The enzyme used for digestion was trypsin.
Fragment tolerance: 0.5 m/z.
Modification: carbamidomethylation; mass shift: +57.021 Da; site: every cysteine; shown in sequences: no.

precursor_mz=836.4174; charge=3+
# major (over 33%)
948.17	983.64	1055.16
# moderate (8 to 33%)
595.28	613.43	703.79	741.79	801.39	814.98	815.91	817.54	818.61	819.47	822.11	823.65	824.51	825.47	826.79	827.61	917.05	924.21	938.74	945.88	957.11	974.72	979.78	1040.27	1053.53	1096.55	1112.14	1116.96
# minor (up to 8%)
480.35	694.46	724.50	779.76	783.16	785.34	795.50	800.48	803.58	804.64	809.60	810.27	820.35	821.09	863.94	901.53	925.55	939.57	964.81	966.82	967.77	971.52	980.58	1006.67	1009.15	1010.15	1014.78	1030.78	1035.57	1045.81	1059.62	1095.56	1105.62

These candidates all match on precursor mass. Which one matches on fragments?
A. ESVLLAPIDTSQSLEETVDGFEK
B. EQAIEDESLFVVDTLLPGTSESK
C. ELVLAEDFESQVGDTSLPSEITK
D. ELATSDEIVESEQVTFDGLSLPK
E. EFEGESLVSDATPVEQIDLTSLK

Option A, ESVLLAPIDTSQSLEETVDGFEK.

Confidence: near certain, 99%
Peak assignments:
- y4, 480.35
- y5, 595.28
- b6, 613.43
- y6, 694.46
- y7, 795.50
- b8, 823.65
- b9, 938.74
- b9 M+1, 939.57
- y17²⁺, 948.17
- b18²⁺, 957.11
- y18²⁺, 983.64
- y9-H2O, 1035.57
- y19²⁺, 1040.27
- y9, 1053.53
- y20²⁺, 1096.55
- b21²⁺, 1116.96